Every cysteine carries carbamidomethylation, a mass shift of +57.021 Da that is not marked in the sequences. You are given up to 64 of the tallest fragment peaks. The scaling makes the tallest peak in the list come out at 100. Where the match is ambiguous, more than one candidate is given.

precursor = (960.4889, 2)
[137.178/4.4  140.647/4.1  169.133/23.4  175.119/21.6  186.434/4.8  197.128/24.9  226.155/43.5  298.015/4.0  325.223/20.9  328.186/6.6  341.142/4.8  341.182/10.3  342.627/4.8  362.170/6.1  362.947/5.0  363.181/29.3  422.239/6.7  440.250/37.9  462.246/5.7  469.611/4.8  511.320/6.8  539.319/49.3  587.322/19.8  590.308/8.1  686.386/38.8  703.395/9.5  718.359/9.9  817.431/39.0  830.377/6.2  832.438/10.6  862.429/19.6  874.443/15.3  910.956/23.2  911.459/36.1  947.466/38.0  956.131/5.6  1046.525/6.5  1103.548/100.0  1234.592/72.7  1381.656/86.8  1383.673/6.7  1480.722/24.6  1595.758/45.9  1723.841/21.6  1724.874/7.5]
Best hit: VPKDVFMGVDELQVGMR (prob. 0.99)
Chemical formula: C84H138N22O25S2 | Calculated monoisotopic mass: 1918.9645 Da | Mass error: -0.6 ppm | Explained intensity: 93% | From protein: FKBP-type peptidyl-prolyl cis-trans isomerase SlyD (slyD, P0A9L1) | Organism: Escherichia coli | Order taken from the database: G15-M16
What each peak is: {"169.13": "a2", "175.12": "y1", "197.13": "b2", "226.16": "int(PK)", "325.22": "b3", "341.18": "int(PKD)", "362.17": "int(DVF)", "363.18": "y3", "422.24": "b4-H2O", "440.25": "b4", "462.25": "y4", "511.32": "a5", "539.32": "b5", "587.32": "int(PKDVF)", "590.31": "y5", "686.39": "b6", "703.40": "y6", "718.36": "int(PKDVFM)", "817.43": "b7", "832.44": "y7", "862.43": "y15 2+", "874.44": "b8", "910.96": "y16 2+", "911.46": "y16 2+ M+1", "947.47": "y8", "1046.53": "y9", "1103.55": "y10", "1234.59": "y11", "1381.66": "y12", "1480.72": "y13", "1595.76": "y14", "1723.84": "y15"}

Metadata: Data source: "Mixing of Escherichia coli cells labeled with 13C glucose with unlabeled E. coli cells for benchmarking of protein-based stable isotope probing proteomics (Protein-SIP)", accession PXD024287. The sample material stems from Escherichia coli. Sample details: strain: K-12; material: cell pellet; medium: M9 minimal medium with glucose. Enzyme used for proteolysis: trypsin. Data were collected with HCD fragmentation on Q Exactive Plus.